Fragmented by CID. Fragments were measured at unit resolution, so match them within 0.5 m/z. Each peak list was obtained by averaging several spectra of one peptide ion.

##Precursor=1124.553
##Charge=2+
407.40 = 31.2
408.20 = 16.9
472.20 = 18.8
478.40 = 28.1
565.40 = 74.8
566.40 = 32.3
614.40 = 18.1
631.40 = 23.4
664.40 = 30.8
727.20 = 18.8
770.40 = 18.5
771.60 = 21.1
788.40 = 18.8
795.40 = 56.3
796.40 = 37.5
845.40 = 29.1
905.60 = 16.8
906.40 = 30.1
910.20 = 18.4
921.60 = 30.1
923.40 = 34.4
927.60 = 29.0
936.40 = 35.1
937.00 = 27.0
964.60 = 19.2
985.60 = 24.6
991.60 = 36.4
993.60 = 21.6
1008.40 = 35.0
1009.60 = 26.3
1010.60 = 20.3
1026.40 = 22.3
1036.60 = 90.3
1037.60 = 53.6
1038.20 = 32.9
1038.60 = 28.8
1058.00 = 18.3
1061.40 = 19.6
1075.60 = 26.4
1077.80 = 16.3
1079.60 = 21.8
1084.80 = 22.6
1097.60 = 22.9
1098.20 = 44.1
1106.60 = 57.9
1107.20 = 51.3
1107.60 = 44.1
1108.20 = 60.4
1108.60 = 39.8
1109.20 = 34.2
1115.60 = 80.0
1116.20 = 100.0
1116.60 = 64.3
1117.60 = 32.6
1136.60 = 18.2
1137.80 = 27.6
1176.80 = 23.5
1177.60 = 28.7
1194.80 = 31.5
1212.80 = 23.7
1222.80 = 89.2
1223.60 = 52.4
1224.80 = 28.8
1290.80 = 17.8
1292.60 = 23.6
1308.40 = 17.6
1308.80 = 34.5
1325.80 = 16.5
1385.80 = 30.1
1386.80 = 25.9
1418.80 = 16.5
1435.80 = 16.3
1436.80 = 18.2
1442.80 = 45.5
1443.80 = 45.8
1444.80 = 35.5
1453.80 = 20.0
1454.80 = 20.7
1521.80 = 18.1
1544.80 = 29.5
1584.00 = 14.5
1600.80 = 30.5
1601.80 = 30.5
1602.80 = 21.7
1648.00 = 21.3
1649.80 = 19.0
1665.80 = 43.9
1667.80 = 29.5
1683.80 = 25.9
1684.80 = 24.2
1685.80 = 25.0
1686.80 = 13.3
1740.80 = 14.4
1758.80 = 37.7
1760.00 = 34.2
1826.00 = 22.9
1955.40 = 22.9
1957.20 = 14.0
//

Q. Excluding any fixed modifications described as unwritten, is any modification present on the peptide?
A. No reportable modification.

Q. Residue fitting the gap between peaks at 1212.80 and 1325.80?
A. They sit 113.00 apart, and that matches leucine or isoleucine (L/I) (residue mass 113.08).

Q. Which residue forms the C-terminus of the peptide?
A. K, lysine.

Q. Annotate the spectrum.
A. 407.40 [y3]; 478.40 [y4]; 565.40 [y5]; 664.40 [y6]; 795.40 [y7]; 923.40 [y8]; 1036.60 [y9]; 1222.80 [y11]; 1385.80 [y12]; 1442.80 [y13]; 1600.80 [y15]; 1758.80 [y17]; 936.40 [y18(2+)]; 993.60 [y19(2+)]; 1026.40 [b10]; 1212.80 [b12]; 1325.80 [b13]; 1453.80 [b14]; 472.20 [b4-H2O]; 631.40 [b6-NH3]; 788.40 [b8-H2O]; 845.40 [b9-H2O]; 1435.80 [b14-H2O]; 1436.80 [b14-NH3]; 1683.80 [b16 or y16-H2O]; 1115.60 [prec-H2O(2+)]; 566.40 [y5 M+1]; 796.40 [y7 M+1]; 1037.60 [y9 M+1]; 1386.80 [y12 M+1]; 1443.80 [y13 M+1]; 1454.80 [b14 M+1]; 1601.80 [y15 M+1]; 1760.00 [y17 M+1]

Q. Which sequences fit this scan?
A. {"VYNLGTGTGYSVLQMVSAMEK": 0.99}

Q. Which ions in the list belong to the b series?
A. b10, b12, b13 and b14.

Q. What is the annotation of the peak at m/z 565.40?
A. m/z 565.40 represents y5, namely the last 5 residues (SAMEK), charge 1+.

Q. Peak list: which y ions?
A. y3, y4, y5, y6, y7, y8, y9, y11, y12, y13, y15, y17, y18 and y19.